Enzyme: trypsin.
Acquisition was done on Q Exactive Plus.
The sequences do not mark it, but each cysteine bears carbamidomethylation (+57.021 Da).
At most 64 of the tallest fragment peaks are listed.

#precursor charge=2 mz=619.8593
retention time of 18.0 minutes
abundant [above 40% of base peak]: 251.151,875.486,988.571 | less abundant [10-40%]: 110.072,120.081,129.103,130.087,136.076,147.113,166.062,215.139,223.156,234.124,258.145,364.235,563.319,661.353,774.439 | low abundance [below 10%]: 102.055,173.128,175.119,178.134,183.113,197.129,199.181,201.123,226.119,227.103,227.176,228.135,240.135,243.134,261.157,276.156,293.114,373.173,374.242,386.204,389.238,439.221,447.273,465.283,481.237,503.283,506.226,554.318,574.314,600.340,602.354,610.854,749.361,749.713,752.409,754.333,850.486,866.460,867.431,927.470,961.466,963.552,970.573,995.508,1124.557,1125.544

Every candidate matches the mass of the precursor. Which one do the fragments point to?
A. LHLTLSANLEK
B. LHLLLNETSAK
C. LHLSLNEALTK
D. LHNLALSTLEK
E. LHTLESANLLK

A
Matches (b and y ions) = 15 for A, 6 for B, 6 for C, 8 for D and 6 for E.

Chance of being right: 99%
Ions assigned: 102.055 [imm E], 110.072 [imm H], 129.103 [y1-H2O], 130.087 [y1-NH3], 147.113 [y1], 173.128 [internal LS-CO], 183.113 [internal LS-H2O], 197.129 [internal LT-H2O], 201.123 [internal LS], 215.139 [internal LT], 223.156 [a2], 228.135 [internal NL], 243.134 [internal LE], 251.151 [b2], 258.145 [y2-H2O], 276.156 [y2], 364.235 [b3], 386.204 [internal LSAN], 389.238 [y3], 447.273 [b4-H2O], 465.283 [b4], 503.283 [y4], 554.318 [y10-H2O(2+)], 563.319 [y10(2+)], 574.314 [y5], 610.854 [parent-H2O(2+)], 661.353 [y6], 774.439 [y7], 850.486 [b8], 875.486 [y8], 963.552 [b9], 988.571 [y9]